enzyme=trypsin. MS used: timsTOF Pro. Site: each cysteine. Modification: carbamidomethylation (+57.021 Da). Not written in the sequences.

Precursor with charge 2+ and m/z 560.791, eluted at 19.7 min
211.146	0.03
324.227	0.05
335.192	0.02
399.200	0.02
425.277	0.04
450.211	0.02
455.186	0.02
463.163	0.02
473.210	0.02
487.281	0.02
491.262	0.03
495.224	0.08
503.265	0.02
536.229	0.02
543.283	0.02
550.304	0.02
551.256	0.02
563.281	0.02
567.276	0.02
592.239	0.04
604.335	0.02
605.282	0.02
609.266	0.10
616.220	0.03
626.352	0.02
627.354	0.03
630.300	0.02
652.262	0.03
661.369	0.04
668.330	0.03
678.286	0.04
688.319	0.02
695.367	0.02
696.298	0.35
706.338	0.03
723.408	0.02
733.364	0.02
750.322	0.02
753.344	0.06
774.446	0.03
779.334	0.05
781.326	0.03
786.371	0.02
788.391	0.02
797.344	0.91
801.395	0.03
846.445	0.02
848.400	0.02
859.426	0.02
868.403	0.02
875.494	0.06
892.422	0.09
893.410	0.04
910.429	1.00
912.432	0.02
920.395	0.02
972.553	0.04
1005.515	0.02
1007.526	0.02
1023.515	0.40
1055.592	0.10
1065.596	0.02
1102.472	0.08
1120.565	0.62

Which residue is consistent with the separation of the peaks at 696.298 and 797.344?
Gap: 101.046 | Match: threonine (T) | Residue mass: 101.048

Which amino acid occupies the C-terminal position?
K, that is, lysine.

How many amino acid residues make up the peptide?
Its length is 10 residues.

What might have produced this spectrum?
  PLITSNCTSK	0.99

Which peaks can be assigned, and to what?
m/z 211.15: b2
m/z 324.23: b3
m/z 335.19: y3
m/z 425.28: b4
m/z 463.16: TSNC internal
m/z 495.22: y4
m/z 592.24: y5-NH3
m/z 609.27: y5
m/z 626.35: b6
m/z 678.29: y6-H2O
m/z 696.30: y6
m/z 779.33: y7-H2O
m/z 786.37: b7
m/z 797.34: y7
m/z 892.42: y8-H2O
m/z 893.41: y8-NH3
m/z 910.43: y8
m/z 1005.52: y9-H2O
m/z 1023.52: y9
m/z 1120.57: precursor

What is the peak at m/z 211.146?
Ion: b2. m/z: 211.146. Corresponds to the first 2 residues (PL), charge 1+.